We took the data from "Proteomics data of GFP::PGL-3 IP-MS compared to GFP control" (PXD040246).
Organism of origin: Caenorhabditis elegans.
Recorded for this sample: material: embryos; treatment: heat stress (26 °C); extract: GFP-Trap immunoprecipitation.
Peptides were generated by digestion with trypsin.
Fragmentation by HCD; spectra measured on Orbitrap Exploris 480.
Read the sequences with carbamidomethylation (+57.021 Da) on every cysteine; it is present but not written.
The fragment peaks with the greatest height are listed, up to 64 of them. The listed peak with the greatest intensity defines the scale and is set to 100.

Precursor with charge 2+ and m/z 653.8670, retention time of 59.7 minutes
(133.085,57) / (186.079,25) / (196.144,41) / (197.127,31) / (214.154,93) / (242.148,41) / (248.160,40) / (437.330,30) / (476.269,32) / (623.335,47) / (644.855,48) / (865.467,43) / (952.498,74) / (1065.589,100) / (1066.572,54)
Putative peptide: QLLSEIFDITK (confident, 99%)
Modified residues: none
Explained intensity: 69%
Bonds covered: 6 of 10
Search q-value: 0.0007
Source protein: Exonuclease mut-7 (mut-7, P34607)
Taxon: Caenorhabditis elegans
Precursor neutral mass: 1305.719 Da
Peaks accounted for:
(133.085,57) [n/a] / (186.079,25) [n/a] / (196.144,41) [n/a] / (197.127,31) [n/a] / (214.154,93) [a2] / (242.148,41) [b2] / (248.160,40) [y2] / (437.330,30) [n/a] / (476.269,32) [y4] / (623.335,47) [y5] / (644.855,48) [p-H2O++] / (865.467,43) [y7] / (952.498,74) [y8] / (1065.589,100) [y9] / (1066.572,54) [n/a]